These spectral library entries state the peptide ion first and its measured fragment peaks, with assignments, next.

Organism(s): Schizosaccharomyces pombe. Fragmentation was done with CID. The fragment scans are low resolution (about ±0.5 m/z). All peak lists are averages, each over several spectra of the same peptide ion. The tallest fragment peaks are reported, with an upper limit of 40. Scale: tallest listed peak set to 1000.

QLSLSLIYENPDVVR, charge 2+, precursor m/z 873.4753
585.50  300 "y5"
607.30  87
624.20  76
699.50  474 "y6"
720.40  69
730.50  125
737.50  191 "b7-H2O"
738.50  123
755.50  131 "b7"
803.50  122
810.60  65
820.60  73
828.40  335 "y7"
838.10  226
839.20  68
843.70  86
846.70  156
850.60  70
852.10  102
855.30  259
856.40  245
861.50  76
864.40  421 "prec-H2O 2+"
900.50  78 "b8-H2O"
991.50  1000 "y8"
992.40  199 "y8 isotope"
1029.70  152
1047.60  86 "b9"
1055.60  172
1097.50  88
1098.50  90
1103.90  80
1104.60  372 "y9"
1105.30  70
1126.80  114
1161.60  118 "b10"
1217.70  132 "y10"
1304.60  164 "y11"
1417.70  70 "y12"
1435.90  73
Assignment confidence: near certain, 99%

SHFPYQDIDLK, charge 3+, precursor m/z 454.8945
260.30  119 "y2"
302.60  393 "y5 2+"
316.70  74 "b5 2+"
325.10  91
357.40  71
358.30  83
366.20  113 "y6 2+"
366.90  133
372.20  231 "b3"
375.30  134 "y3"
380.80  1000 "b6 2+"
409.40  63
419.40  350
420.80  128
429.70  66
431.70  71
433.80  195
435.10  73
436.50  158
437.40  199
438.40  208 "b7 2+"
442.30  124
445.40  226
446.50  263
448.30  92
469.20  125 "b4"
488.40  136 "y4"
494.90  110 "b8 2+"
502.60  156
529.40  258
548.40  164
552.40  276 "b9 2+"
603.30  1000 "y5"
604.40  182 "y5 isotope"
608.50  122
632.30  219 "b5"
694.20  151
695.30  502
714.40  108 "y6-NH3"
731.50  155 "y6"
Assignment confidence: near certain, 99%